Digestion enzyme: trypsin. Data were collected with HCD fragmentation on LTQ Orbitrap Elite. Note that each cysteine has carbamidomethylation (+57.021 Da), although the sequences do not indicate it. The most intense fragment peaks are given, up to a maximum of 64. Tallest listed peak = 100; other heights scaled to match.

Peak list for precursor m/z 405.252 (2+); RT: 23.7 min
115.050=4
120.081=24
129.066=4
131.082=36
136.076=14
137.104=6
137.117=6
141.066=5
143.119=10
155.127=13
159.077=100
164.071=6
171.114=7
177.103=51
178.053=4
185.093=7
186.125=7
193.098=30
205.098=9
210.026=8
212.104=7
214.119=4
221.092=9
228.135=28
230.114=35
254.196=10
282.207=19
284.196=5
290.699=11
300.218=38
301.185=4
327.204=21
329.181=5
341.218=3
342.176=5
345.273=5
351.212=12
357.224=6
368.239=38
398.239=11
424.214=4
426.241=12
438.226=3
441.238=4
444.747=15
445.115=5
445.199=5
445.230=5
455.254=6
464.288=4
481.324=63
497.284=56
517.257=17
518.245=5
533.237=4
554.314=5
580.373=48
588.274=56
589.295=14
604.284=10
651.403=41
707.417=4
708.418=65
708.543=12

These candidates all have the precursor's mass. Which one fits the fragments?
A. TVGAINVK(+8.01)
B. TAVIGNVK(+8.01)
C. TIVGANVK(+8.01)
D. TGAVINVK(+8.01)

Pick D, TGAVINVK(+8.01).

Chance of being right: 99%
Matched peaks: a_2 (131.082); y_1-H2O (137.117); b_2-H2O (141.066); y_1 (155.127); b_2 (159.077); b_3-H2O (212.104); internal GAV (228.135); b_3 (230.114); y_2 (254.196); internal AVI (284.196); y_5++ (290.699); a_4 (301.185); internal VIN (327.204); b_4 (329.181); internal GAVI (341.218); y_3-NH3 (351.212); y_3 (368.239); internal AVIN (398.239); y_4 (481.324)